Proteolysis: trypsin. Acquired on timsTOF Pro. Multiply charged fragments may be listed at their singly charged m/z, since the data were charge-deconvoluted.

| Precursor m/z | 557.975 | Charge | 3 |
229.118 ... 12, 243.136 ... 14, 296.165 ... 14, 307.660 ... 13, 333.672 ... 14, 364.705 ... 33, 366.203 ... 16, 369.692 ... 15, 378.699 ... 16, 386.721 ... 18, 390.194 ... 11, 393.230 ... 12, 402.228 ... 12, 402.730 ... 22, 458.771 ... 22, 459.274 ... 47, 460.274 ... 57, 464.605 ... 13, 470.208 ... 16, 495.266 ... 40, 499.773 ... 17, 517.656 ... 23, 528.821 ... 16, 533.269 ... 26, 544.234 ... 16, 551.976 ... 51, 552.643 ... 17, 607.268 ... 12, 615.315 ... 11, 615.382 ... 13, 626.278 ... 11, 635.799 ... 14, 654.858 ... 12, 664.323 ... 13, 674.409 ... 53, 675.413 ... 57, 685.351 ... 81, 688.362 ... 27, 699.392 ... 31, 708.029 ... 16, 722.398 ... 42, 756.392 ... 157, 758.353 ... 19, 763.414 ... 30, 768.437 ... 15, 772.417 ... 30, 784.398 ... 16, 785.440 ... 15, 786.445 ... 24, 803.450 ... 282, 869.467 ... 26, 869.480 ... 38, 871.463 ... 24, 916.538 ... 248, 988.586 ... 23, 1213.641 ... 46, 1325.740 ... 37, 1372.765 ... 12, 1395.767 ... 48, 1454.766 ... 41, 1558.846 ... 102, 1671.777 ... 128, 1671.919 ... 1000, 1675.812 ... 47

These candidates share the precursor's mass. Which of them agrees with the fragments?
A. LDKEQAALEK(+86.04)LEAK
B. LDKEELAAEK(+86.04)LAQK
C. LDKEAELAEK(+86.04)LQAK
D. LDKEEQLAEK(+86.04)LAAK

A, sequence LDKEQAALEK(+86.04)LEAK. Matches among the b and y ions: 17 for A, 6 for B, 6 for C and 5 for D.

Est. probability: 90%
Fragment matches: p = 1671.919 | y6 = 803.450 | y7 = 916.538 | b7 = 756.392 | y13 = 1558.846 | b6 = 685.351 | y4 = 460.274 | y5 = 674.409 | p-18^3 = 551.976 | y12^2 = 722.398 | b12 = 1454.766 | b11 = 1325.740 | b13^2 = 763.414 | b8 = 869.467 | y7^2 = 458.771 | b7^2 = 378.699 | b7-18^2 = 369.692 | y6-18 = 785.440 | b5^2 = 307.660 | y6^2 = 402.228 | b2 = 229.118 | b11-17^2 = 654.858 | y6-18^2 = 393.230